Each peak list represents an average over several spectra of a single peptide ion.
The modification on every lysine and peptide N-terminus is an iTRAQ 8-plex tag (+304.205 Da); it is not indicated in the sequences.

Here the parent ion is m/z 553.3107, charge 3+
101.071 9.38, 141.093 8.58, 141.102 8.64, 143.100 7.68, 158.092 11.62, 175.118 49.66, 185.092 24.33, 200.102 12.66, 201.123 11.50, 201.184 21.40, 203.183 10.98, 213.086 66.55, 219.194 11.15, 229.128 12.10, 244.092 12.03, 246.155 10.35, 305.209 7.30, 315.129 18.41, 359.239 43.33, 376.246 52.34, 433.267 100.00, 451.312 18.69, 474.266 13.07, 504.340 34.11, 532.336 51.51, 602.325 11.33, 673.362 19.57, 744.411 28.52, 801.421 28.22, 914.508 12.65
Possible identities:
1. AGVPDLGAAQDLAR	firm
Modifications: only the fixed ones; Chemical formula: C64[13C]7H120N21[15N]O23; Intensity explained: 86%; Taxon: Arabidopsis thaliana
Annotated peaks:
y1 +R: 175.118
y2 +A: 246.155
y3 +L: 359.239
y4 +D: 474.266
y5 +Q: 602.325
y6 +A: 673.362
y8 +GA: 801.421
b1 +A: 376.246
b2 +G: 433.267
b3 +V: 532.336
b5 +PD: 744.411
b7 +LG: 914.508
y1-NH3: 158.092
y2-NH3: 229.128
a3: 504.340
int. PD-CO: 185.092
int. AQ: 200.102
int. PD: 213.086
int. QD: 244.092
int. AQD: 315.129
Imm-Q: 101.071
tag ion: 305.209

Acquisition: The sample material stems from Arabidopsis thaliana. The experiment used HCD for fragmentation.